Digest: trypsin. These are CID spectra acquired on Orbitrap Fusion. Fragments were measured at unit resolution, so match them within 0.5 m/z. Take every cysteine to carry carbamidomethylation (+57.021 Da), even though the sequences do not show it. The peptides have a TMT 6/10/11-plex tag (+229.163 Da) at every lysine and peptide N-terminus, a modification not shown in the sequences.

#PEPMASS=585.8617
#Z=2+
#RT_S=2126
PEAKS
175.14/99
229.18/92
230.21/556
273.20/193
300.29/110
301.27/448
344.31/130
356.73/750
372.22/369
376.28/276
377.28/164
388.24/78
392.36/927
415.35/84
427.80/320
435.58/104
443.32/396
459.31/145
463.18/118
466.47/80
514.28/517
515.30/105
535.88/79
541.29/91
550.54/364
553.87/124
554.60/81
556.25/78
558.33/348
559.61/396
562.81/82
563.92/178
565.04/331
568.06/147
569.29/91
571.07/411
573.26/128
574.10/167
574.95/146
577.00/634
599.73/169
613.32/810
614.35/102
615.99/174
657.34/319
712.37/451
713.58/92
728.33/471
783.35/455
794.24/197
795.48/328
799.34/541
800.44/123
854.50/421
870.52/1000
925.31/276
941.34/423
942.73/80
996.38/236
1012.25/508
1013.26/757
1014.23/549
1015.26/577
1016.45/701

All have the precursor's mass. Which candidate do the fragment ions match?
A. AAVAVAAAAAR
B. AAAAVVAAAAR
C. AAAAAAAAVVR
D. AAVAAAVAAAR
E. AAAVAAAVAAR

It's B: AAAAVVAAAAR. Count the b and y ions that match: 14 for A, 20 for B, 12 for C, 13 for D and 13 for E.

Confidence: high
Fragment annotation: 175.14 is y1; 388.24 is y4; 459.31 is y5; 230.21 is y5++; 558.33 is y6; 657.34 is y7; 728.33 is y8; 799.34 is y9; 870.52 is y10; 301.27 is b1; 372.22 is b2; 443.32 is b3; 514.28 is b4; 613.32 is b5; 712.37 is b6; 783.35 is b7; 854.50 is b8; 229.18 is y2-NH3; 541.29 is y6-NH3; 273.20 is a1; 344.31 is a2; 415.35 is a3; 577.00 is parent-H2O++; 515.30 is b4 M+1; 614.35 is b5 M+1; 800.44 is y9 M+1